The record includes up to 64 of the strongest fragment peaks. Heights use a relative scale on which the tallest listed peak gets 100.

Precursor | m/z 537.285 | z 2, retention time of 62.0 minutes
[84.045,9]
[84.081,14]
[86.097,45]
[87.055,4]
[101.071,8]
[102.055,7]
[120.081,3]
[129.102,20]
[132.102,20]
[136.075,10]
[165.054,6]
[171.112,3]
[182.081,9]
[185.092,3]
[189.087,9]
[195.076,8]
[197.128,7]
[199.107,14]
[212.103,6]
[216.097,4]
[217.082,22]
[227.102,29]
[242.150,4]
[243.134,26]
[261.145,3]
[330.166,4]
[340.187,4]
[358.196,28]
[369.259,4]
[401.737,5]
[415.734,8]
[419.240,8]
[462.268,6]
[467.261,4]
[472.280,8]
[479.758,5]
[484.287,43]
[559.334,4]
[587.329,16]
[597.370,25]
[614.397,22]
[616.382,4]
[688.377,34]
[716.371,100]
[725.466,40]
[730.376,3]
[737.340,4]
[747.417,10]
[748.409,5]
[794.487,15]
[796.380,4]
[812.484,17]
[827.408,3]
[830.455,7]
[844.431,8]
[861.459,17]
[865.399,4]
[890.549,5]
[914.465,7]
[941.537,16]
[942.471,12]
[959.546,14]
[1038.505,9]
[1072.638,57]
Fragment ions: 132.102 = y1, 261.145 = y2, 358.196 = y3, 419.240 = b3, 587.329 = b5, 716.371 = b6, 942.471 = b8, 243.134 = y2-H2O, 340.187 = y3-H2O, 559.334 = a5, 688.377 = a6, 84.045 = imm. E-H2O, 86.097 = imm. L/I, 102.055 = imm. E, 136.075 = imm. Y
Assignment: RVYPAEPEL (99%)
Mods: none
Calculated monoisotopic mass: 1072.5553 Da
Explained intensity: 37%
Backbone bonds with an ion: 5 of 8
Protein: Acyl-CoA dehydrogenase family member 10 (ACAD10, Q6JQN1)
Protein positions: 677-685
Observed mass: 1072.555 Da
Order not shown by the fragments: R1-Y3, P4-A5

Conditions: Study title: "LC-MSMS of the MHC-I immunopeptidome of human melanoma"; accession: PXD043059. The biological material was derived from Homo sapiens. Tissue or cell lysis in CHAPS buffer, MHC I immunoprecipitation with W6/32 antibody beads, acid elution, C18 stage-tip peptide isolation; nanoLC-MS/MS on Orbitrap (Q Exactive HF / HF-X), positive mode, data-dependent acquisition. Recorded for this sample: extract: MHC class I immunoprecipitated peptides. Proteolytic digestion was not part of the sample preparation.